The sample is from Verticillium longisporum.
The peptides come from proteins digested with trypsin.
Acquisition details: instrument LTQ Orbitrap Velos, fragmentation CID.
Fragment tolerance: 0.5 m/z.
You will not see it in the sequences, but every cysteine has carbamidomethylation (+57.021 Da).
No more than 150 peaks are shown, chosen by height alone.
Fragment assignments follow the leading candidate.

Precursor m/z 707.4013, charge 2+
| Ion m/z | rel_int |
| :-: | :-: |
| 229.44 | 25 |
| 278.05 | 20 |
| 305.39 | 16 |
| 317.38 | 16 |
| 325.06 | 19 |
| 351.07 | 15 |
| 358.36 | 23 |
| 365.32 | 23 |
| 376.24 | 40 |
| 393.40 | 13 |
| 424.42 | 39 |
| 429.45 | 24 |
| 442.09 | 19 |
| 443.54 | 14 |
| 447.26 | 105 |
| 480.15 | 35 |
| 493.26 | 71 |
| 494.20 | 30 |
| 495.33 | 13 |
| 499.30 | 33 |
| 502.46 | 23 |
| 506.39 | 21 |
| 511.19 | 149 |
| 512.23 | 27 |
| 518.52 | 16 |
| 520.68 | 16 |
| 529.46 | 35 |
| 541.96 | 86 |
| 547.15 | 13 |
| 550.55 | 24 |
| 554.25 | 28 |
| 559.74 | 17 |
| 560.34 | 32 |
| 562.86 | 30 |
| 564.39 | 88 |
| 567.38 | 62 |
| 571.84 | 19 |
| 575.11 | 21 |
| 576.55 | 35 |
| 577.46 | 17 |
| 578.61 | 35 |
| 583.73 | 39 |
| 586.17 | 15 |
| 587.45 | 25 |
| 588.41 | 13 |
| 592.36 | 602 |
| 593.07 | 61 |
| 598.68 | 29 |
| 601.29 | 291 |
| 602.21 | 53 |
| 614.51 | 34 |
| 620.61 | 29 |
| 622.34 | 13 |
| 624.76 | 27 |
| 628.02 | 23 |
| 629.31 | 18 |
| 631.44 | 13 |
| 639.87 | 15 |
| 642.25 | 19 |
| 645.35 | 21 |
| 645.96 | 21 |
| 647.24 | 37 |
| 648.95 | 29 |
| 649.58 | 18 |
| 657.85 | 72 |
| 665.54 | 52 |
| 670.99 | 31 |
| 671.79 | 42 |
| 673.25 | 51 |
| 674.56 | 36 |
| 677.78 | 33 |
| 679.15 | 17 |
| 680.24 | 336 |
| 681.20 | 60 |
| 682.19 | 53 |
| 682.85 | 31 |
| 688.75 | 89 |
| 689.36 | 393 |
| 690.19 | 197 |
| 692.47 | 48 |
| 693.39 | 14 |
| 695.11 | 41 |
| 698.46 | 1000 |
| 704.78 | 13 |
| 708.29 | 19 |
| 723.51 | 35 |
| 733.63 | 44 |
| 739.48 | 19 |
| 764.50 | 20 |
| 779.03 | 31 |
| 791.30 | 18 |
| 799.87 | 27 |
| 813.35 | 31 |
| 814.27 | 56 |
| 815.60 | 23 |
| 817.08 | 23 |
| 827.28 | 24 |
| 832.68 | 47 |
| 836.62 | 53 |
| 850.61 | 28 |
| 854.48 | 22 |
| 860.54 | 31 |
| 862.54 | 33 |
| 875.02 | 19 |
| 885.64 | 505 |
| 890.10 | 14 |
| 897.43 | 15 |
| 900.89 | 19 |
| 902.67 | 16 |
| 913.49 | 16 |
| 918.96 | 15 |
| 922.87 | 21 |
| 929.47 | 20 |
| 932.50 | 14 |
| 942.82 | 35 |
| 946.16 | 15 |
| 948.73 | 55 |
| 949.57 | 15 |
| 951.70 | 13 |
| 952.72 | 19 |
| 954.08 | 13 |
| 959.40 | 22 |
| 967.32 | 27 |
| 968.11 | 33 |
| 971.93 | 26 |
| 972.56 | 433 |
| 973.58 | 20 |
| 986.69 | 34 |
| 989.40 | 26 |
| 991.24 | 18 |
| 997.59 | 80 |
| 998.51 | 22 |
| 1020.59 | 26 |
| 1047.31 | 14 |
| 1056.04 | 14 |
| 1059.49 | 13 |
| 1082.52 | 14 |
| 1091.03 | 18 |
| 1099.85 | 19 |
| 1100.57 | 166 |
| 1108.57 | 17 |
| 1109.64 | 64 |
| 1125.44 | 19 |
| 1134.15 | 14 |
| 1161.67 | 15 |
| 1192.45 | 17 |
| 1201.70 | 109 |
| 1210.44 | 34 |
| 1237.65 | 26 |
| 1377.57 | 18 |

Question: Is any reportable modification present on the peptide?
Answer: No, none to report.

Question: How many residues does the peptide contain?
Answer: It has 14 residues.

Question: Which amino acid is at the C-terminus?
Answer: Lysine (K)

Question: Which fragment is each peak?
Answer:
prec-H2O 2+: 698.46
y12-H2O 2+: 592.36
y9: 885.64
y10: 972.56
y12 2+: 601.29
y11: 1100.57
b5-H2O: 511.19
y12: 1201.70
y5: 447.26
y11-H2O 2+: 541.96
b11: 1109.64
y4: 376.24
b5: 529.46
y6: 560.34
b10-H2O: 1020.59
b8: 854.48
y10 13C: 973.58

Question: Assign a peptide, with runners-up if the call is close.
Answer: VLTQSPDILAATGK
Conf.: high, 99%
Other possibilities: -